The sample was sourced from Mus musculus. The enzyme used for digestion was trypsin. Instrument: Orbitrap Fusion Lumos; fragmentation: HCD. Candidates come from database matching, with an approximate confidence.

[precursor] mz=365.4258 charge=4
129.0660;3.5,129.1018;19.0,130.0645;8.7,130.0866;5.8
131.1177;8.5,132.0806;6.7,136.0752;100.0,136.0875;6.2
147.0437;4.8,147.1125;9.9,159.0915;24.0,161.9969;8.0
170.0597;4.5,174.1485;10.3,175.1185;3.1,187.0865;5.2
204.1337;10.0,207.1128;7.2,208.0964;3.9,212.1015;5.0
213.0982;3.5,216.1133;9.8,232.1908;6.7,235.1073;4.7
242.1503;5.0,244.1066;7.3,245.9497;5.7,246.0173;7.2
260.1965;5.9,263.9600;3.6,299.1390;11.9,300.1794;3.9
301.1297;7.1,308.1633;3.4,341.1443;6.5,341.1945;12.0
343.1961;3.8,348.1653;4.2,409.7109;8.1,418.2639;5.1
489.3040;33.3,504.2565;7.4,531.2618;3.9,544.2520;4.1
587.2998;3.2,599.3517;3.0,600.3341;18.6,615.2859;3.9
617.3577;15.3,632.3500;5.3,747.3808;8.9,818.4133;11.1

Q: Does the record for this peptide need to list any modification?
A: Nope.

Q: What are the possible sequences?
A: YYAGWADKYHGK
Est. probability: 99%
Also possible: none

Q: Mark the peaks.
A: 136.08 (imm(Y)) | 159.09 (imm(W)) | 129.10 (y1-H2O) | 341.19 (y3) | 299.14 (a2) | 818.41 (y7) | 204.13 (y2) | 147.11 (y1) | 216.11 (internal GW-CO) | 747.38 (y6) | 409.71 (y7^2+) | 504.26 (y4) | 244.11 (internal GW) | 207.11 (internal YA-CO) | 301.13 (internal YH) | 130.09 (y1-NH3) | 632.35 (y5) | 235.11 (internal YA) | 544.25 (internal DKYH) | 531.26 (y9^2+) | 129.07 (internal AG) | 308.16 (y5-NH3^2+)